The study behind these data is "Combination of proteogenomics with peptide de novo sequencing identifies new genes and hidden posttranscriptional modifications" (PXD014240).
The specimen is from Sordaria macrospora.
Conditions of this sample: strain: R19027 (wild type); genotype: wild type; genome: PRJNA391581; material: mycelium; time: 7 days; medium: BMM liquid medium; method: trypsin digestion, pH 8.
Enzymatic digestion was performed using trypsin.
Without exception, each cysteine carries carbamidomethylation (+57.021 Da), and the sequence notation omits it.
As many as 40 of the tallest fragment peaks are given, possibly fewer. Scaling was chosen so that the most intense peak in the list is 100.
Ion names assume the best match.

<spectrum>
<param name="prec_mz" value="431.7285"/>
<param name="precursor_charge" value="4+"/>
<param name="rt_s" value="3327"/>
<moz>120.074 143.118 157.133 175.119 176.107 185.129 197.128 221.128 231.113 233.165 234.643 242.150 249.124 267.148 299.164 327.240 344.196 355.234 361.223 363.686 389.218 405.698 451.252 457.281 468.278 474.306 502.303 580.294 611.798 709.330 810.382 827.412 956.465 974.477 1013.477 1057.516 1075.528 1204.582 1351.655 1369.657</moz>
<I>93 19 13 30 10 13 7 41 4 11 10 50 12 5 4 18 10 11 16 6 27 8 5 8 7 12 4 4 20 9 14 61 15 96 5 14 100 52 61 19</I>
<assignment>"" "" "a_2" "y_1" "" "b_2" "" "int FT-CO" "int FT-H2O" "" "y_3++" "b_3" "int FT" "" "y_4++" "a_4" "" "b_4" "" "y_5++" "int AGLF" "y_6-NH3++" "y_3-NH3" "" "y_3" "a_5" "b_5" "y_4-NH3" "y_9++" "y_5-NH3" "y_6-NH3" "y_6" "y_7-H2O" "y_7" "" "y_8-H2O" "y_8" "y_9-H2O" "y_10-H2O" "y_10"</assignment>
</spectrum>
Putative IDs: {"IAGLFFTFTEEHRR": "99%"}
Modified residues: none | Chemical formula: C80H118N22O21 | Mass error: +0.4 ppm | Protein match: HECT-type E3 ubiquitin transferase (SMACR_06263, A0A8S8ZDN5) | Position in protein: 3568-3581 | Organism: Sordaria macrospora | Neutral mass: 1722.885 Da